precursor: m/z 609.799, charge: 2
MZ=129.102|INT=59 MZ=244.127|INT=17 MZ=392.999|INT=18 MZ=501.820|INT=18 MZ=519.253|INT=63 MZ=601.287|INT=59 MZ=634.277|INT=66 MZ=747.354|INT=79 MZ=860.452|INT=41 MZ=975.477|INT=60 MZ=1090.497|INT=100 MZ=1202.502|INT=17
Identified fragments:
mz,ion
244.127,b2
519.253,y5
601.287,parent-NH3++
634.277,y6
747.354,y7
860.452,y8
975.477,y9
1090.497,y10
Peptide candidates:
1. KDDLLDEGSAR [0.99]
Molecular formula: C49H83N15O21
Calculated mass: 1217.5888 Da
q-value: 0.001
Cleavage: one end was not made by the enzyme
Residues the ladder does not order: E7-R11

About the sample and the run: The sample material stems from Eubacterium maltosivorans. Conditions of this sample: material: cells; medium: basal medium with 2.5 g/L peptone and 2.5 g/L yeast extract; treatment: choline; dose: 20 mM; time: late exponential phase. Cleaved with trypsin. For these measurements the instrument was Orbitrap Exploris 480 and fragmentation was done by HCD.